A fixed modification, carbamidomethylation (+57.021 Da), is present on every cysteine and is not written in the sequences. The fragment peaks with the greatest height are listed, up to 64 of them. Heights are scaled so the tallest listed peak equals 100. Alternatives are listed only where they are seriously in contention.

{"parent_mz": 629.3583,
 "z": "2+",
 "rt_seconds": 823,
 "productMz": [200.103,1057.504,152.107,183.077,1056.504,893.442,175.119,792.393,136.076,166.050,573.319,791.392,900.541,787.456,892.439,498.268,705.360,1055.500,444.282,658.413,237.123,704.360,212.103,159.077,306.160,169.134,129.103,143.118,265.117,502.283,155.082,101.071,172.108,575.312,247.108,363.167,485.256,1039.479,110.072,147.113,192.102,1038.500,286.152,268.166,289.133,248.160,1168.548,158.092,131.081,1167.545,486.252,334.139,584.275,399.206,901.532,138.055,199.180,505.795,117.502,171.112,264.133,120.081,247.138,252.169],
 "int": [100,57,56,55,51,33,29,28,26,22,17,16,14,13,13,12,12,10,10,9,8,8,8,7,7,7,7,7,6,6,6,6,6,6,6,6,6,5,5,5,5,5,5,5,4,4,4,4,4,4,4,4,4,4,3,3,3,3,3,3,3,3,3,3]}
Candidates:
* ASAQLETIK(+68.03)TK, 90%
PTMs: crotonylation on K9 | Elemental formula: C55H96N14O19 | Precursor mass error: +3.5 ppm | Bonds covered: 7 of 10 | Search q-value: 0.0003 | Source protein: Phosphoenolpyruvate-protein phosphotransferase (ptsI, P08839) | Organism: Escherichia coli
Annotated peaks: 101.071: imm(Q), 129.103: y1-H2O, 131.081: a2, 147.113: y1, 159.077: b2, 212.103: b3-H2O, 248.160: y2, 444.282: y3, 505.795: y8-H2O++, 658.413: y5, 787.456: y6, 900.541: y7

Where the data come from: Sampled organism(s): Escherichia coli. The sample: material: whole-cell protein; genotype: wild type; extract: crotonyl-lysine peptide enrichment. The proteins had been digested by trypsin. Spectra were acquired by HCD fragmentation; the instrument was Q Exactive.